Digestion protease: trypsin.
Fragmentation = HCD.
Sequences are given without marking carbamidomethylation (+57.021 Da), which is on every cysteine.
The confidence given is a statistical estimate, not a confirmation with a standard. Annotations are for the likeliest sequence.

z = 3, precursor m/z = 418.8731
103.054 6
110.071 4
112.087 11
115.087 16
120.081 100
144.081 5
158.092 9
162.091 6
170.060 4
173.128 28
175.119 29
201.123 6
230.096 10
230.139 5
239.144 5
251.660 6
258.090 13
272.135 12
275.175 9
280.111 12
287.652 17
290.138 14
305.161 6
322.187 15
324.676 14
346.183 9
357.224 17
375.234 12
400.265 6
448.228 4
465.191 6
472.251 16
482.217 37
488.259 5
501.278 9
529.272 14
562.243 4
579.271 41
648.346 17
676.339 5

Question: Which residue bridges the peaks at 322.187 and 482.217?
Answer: Difference 160.030, in line with cysteine (C) with carbamidomethylation (residue mass 160.031).

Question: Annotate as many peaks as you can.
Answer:
mz,ion
112.087,imm(R-NH3)
120.081,imm(F)
158.092,y1-NH3
173.128,a2
175.119,y1
201.123,b2
230.096,PC-CO internal
258.090,PC internal
272.135,RN(+0.98) internal
290.138,y4++
305.161,y2-NH3
322.187,y2
357.224,b3
465.191,y3-NH3
472.251,b4
482.217,y3
501.278,a5
529.272,b5
562.243,y4-NH3
579.271,y4
648.346,a6
676.339,b6

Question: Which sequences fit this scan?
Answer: SIRN(+0.98)GFPCFR
Match confidence: 0.99

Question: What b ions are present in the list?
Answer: b2, b3, b4, b5 and b6.

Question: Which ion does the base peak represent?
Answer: mz=120.081; ion=imm(F); description=the immonium ion of phenylalanine

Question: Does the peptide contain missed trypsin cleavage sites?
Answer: Cleavage was missed after R3, for a total of 1.

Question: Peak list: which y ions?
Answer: y1, y2, y3 and y4.